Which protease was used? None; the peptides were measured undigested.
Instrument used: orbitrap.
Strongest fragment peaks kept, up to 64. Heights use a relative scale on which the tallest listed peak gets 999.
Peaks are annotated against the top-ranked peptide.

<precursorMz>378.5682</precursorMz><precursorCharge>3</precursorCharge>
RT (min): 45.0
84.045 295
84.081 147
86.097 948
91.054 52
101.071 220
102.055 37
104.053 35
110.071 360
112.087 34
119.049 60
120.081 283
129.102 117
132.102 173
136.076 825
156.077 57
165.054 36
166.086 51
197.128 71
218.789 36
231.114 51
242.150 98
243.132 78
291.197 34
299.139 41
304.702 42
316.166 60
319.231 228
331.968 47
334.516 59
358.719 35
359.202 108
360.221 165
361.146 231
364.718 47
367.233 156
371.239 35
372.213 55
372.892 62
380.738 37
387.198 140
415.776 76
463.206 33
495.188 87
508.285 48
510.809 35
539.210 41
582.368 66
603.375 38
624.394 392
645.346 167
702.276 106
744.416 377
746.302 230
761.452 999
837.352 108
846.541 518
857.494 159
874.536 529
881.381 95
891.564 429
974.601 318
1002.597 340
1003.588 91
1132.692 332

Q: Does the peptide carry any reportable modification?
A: The answer is no.

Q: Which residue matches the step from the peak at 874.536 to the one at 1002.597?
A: The gap comes to 128.061. The residue that fits is glutamine (Q), residue mass 128.059.

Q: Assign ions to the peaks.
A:
- 132.10: y1
- 371.24: b3
- 624.39: b5
- 761.45: b6
- 874.54: b7
- 1002.60: b8
- 242.15: y2-H2O
- 243.13: y2-NH3
- 846.54: a7
- 974.60: a8
- 372.89: precursor-NH3+++
- 84.05: imm Q-NH3
- 86.10: imm L/I
- 101.07: imm Q
- 110.07: imm H
- 112.09: imm R-NH3

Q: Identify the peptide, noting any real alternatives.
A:
#1 RITPRHLQL 0.99

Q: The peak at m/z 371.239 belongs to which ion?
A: The signal at m/z 371.239 corresponds to b3, namely the first 3 residues (RIT), charge 1+.

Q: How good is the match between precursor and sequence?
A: theoretical_mz=378.5682; error=-0.1 ppm.

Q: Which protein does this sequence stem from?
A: Histone H2A.Z (H2AZ1, P0C0S5), residues 81 to 89; the same sequence is also encoded elsewhere (other genes: 1).